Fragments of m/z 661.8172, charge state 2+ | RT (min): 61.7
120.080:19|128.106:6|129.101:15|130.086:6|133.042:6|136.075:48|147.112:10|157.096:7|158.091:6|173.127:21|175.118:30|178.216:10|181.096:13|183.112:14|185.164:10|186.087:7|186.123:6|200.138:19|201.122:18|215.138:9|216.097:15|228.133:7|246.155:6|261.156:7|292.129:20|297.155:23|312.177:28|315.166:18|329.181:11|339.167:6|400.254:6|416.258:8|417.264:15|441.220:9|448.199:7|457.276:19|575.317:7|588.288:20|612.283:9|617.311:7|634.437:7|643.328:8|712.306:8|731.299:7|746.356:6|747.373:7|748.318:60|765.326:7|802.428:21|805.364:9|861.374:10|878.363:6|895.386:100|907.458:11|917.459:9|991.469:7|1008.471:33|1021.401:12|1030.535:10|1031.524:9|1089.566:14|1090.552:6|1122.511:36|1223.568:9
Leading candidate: VTNLFC[+57.0215]FEHR, 99%
Modifications: carbamidomethylation on C6 | Formula: C59H87N17O16S | Calculated monoisotopic mass: 1321.6237 Da | Mass error: -2.9 ppm | Matched intensity: 56% | Backbone bonds with an ion: 9 of 9 | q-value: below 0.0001 | Protein match: Zinc finger protein-like 1 (ZFPL1, O95159) | Species: Homo sapiens | Residues whose order the peaks leave open: none
Peaks accounted for: 895.386 (y6) | 748.318 (y5) | 1122.511 (y8) | 1008.471 (y7) | 175.118 (y1) | 312.177 (y2) | 297.155 (b3-H2O) | 173.127 (a2) | 588.288 (y4) | 200.138 (int. NL-CO) | 120.080 (immonium F) | 201.122 (b2) | 315.166 (b3) | 216.097 (int. TN) | 183.112 (b2-H2O) | 329.181 (int. TNL) | 612.283 (y9++) | 441.220 (y3) | 1223.568 (y9) | 575.317 (b5) | 448.199 (y6++) | 228.133 (int. NL) | 133.042 (immonium C(cam)) | 878.363 (y6-NH3) | 158.091 (y1-NH3)

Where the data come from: Source species: Homo sapiens. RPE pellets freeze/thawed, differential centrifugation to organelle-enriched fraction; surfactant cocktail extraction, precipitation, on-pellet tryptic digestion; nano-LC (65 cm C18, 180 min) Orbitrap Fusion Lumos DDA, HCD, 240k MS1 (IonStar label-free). Sample conditions: material: retinal pigment epithelium, organelle-enriched fraction; clinical group: early AMD (Minnesota Grading System stage 2). Digestion was done with trypsin. Analysis was carried out on Orbitrap Fusion Lumos.